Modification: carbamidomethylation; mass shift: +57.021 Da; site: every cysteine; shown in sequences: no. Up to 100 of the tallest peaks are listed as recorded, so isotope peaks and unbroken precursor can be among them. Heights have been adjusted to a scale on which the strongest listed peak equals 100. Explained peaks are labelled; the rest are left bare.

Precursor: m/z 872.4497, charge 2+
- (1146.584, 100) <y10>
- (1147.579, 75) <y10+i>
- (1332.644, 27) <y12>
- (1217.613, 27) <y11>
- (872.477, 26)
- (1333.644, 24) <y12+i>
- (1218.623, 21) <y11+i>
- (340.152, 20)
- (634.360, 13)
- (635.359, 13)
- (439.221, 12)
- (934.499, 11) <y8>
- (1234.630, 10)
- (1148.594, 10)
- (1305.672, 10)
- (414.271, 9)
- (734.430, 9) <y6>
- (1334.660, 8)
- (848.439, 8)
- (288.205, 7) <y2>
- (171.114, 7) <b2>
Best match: LGLQDAPDEAVFAEIR, probability 90%
Mods: none
Monoisotopic mass: 1742.8839 Da
Share of listed intensity explained: 69%
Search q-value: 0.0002

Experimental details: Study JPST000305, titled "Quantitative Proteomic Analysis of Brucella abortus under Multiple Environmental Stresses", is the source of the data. The sample was prepared from Brucella abortus. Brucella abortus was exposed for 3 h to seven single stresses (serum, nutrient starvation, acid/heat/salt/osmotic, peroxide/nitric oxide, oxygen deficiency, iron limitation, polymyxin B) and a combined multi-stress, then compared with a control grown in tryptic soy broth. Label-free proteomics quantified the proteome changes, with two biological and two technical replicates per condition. Recorded for this sample: strain: 104-M; material: cells. Proteins were cut into peptides with trypsin. Instrument: Q Exactive.